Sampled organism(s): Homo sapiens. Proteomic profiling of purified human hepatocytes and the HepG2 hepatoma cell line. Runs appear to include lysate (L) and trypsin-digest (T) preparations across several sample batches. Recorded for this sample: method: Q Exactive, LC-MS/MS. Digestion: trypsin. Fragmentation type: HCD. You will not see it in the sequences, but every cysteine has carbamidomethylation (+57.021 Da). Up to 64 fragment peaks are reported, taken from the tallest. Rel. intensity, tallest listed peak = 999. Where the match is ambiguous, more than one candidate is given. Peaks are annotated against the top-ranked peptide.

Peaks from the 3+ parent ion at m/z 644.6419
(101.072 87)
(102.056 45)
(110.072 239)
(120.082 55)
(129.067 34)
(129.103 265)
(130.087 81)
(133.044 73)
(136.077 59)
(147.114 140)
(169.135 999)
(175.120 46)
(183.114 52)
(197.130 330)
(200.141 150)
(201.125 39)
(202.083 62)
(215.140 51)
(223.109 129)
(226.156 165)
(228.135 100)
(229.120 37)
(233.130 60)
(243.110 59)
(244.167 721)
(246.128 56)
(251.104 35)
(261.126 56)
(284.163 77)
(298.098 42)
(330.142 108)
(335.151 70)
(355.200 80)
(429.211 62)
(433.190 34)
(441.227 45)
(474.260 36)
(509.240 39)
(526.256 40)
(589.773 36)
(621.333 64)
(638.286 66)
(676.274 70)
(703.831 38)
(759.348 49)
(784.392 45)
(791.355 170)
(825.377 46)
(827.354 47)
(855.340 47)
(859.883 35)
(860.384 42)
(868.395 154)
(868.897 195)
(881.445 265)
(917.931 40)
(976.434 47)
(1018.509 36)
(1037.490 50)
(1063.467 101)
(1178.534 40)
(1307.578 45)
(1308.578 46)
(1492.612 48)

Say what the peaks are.
m/z 101.072: imm Q
m/z 102.056: imm E
m/z 110.072: imm H
m/z 120.082: imm F
m/z 129.103: y1-H2O
m/z 130.087: y1-NH3
m/z 133.044: imm C(cam)
m/z 136.077: imm Y
m/z 147.114: y1
m/z 169.135: a2
m/z 197.130: b2
m/z 200.141: internal QV-CO
m/z 202.083: internal SN
m/z 226.156: y2-H2O
m/z 228.135: internal QV
m/z 229.120: y4-NH3++
m/z 233.130: internal PY-CO
m/z 243.110: internal NQ
m/z 244.167: y2
m/z 261.126: internal PY
m/z 284.163: b3
m/z 298.098: internal CH
m/z 330.142: internal SNQ
m/z 355.200: y3-H2O
m/z 429.211: internal VSNQ
m/z 441.227: y7++
m/z 474.260: y4
m/z 509.240: b5-NH3
m/z 589.773: y9++
m/z 621.333: y5
m/z 638.286: internal PYFTQ(deam)
m/z 703.831: y11++
m/z 759.348: y12-NH3++
m/z 784.392: y6
m/z 859.883: y14-NH3++
m/z 860.384: y14-NH3++ iso1
m/z 868.395: y14++
m/z 868.897: y14++ iso1
m/z 881.445: y7
m/z 917.931: y15++
m/z 1018.509: y8
m/z 1178.534: y9
m/z 1307.578: y10
m/z 1308.578: y10 iso1

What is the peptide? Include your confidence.
PVSNQVECHPYFTQ(deam)PK
P(correct): 99%
Close rivals: none found

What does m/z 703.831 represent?
Assignment for m/z 703.831: y11++, i.e. the last 11 residues (VECHPYFTQPK), charge 2+.

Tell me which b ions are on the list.
b2 and b3.